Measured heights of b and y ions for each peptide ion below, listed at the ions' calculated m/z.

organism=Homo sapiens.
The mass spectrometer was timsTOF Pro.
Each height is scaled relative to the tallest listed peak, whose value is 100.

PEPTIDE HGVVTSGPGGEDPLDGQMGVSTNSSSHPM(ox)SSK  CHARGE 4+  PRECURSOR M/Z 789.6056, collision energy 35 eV
393.224 58 b4
482.214 64 y9 2+
494.272 48 b5
581.304 46 b6
595.775 100 b13 2+
638.326 27 b7
792.400 40 b9
869.380 79 y17 2+
896.402 88 b19 2+
978.464 81 b11
1031.962 95 y20 2+
1093.491 59 b12

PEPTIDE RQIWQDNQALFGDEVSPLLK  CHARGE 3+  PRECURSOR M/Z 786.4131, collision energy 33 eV
260.197 70 y2
292.669 57 b4 2+
373.281 65 y3
398.251 30 b3
470.334 34 y4
471.233 82 b7 2+
535.262 85 b8 2+
552.800 34 y10 2+
557.366 55 y5
570.781 100 b9 2+
584.330 49 b4
609.342 55 y11 2+
627.323 50 b10 2+
644.861 63 y12 2+
656.434 36 y6
700.857 13 b11 2+
712.389 81 b5
785.477 11 y7
786.881 29 b13 2+
827.416 53 b6
900.504 26 y8
941.459 37 b7
944.453 30 b16 2+
957.525 73 y9
1104.594 52 y10
1140.554 58 b9
1217.678 90 y11
1253.639 60 b10
1288.715 18 y12
1400.707 5 b11

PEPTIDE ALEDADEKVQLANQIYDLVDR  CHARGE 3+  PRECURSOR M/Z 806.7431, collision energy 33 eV
290.146 27 y2
314.171 22 b3
389.214 43 y3
390.698 22 y6 2+
429.198 49 b4
436.703 7 b8 2+
500.235 26 b5
502.298 33 y4
511.269 25 y8 2+
550.267 26 b10 2+
568.291 24 y9 2+
603.809 16 y10 2+
606.809 35 b11 2+
617.325 53 y5
642.328 48 b12 2+
660.351 23 y11 2+
699.349 36 b13 2+
724.381 27 y12 2+
744.305 17 b7
763.378 40 b14 2+
780.389 100 y6
819.920 25 b15 2+
837.962 14 y14 2+
872.400 3 b8
893.473 67 y7
902.484 14 y15 2+
958.965 26 b17 2+
959.997 19 y16 2+
971.468 17 b9
995.516 25 y17 2+
1021.531 25 y8
1053.029 33 y18 2+
1099.527 25 b10
1117.550 23 y19 2+
1135.574 15 y9
1206.611 15 y10
1212.611 15 b11
1283.648 6 b12
1397.691 7 b13